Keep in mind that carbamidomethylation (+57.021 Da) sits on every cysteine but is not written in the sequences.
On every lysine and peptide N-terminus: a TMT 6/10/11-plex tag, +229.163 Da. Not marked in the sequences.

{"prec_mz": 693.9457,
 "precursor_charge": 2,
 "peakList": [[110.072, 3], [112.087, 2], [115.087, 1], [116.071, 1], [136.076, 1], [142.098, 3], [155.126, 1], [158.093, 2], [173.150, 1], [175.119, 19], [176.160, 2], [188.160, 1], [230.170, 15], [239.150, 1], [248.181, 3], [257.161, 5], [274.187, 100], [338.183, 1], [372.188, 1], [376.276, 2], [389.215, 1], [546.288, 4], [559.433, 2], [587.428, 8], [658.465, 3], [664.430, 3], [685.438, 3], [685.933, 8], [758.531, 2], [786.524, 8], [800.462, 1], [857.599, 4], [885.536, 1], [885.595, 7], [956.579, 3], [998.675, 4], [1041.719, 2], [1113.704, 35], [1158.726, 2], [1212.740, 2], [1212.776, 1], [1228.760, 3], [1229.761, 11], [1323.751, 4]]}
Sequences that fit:
#1 KAQVIDVR 99%
Mods: only the fixed ones
Chemical formula: C56[13C]8H113N15[15N]2O16
Calculated monoisotopic mass: 1385.8760 Da
Share of listed intensity explained: 77%
Cleavages seen: 7 of 7
Neutral mass: 1385.877 Da
Residues the ladder does not order: none
Annotated peaks: 112.087: imm. R-17 | 158.093: y1-17 | 175.119: y1 | 230.170: cleaved tag | 257.161: y2-17 | 274.187: y2 | 372.188: y3-17 | 389.215: y3 | 559.433: a1 | 587.428: b1 | 658.465: b2 | 685.438: parent-17^2 | 758.531: a3 | 786.524: b3 | 800.462: y7 | 857.599: a4 | 885.595: b4 | 998.675: b5 | 1113.704: b6 | 1212.776: b7

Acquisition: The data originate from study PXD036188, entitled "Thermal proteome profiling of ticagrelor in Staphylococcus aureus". The sample derives from Staphylococcus aureus. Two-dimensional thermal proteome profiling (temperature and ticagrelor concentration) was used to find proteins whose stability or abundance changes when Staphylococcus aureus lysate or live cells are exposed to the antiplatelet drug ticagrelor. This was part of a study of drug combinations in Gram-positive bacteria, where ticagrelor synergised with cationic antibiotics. Sample conditions: tmt mix: ticagrelor doses and temperatures (2D thermal proteome profiling). Enzyme: trypsin. Recorded on Q Exactive.